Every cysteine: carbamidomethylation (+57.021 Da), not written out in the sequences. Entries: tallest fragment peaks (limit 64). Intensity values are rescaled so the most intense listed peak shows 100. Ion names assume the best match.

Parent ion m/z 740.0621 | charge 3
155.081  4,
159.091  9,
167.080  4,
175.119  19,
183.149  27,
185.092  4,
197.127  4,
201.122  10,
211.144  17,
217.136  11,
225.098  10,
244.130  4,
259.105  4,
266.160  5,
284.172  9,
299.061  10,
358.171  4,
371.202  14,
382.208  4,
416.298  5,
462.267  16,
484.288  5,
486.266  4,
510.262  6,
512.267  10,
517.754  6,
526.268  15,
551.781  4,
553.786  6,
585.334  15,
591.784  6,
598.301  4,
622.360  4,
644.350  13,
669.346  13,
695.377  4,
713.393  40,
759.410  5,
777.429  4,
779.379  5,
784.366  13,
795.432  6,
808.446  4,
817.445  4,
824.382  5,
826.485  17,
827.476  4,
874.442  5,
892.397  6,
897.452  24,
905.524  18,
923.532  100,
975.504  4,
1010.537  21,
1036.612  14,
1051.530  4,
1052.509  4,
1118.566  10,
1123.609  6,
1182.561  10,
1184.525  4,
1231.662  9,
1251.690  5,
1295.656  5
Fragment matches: 284.17 = y2 +HK, 371.20 = y3 +S, 484.29 = y4 +L, 713.39 = y7 +GTA, 826.49 = y8 +L, 923.53 = y9 +P, 462.27 = y9++, 1036.61 = y10 +L, 1051.53 = b9, 526.27 = b9++, 1182.56 = b10 +M, 591.78 = b10++, 1295.66 = b11 +L, 266.16 = y2-H2O, 695.38 = y7-H2O, 905.52 = y9-H2O, 874.44 = b8-CH4SO, 517.75 = b9-NH3++, 1118.57 = b10-CH4SO, 183.15 = internal LP-CO, 201.12 = internal LS, 211.14 = internal LP, 225.10 = internal SH
Proposed sequence: KKGDFNTM[Oxidation]LMLPLGTALSHK (high, 90%)
Modified residues: oxidation on M8
Formula: C98H164N26O28S2
Error: -0.2 ppm
Backbone bonds with an ion: 8 of 19
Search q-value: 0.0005
Protein's organism: Dreissena polymorpha
Observed mass: 2217.164 Da

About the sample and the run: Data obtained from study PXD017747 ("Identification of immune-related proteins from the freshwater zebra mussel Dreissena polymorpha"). The origin of the sample is Dreissena polymorpha. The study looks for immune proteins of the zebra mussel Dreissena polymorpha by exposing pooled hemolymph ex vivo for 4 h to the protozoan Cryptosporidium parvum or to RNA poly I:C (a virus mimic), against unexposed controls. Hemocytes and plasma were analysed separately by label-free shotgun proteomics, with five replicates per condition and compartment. Proteolysis was carried out with trypsin. Analysis was carried out on Q Exactive HF.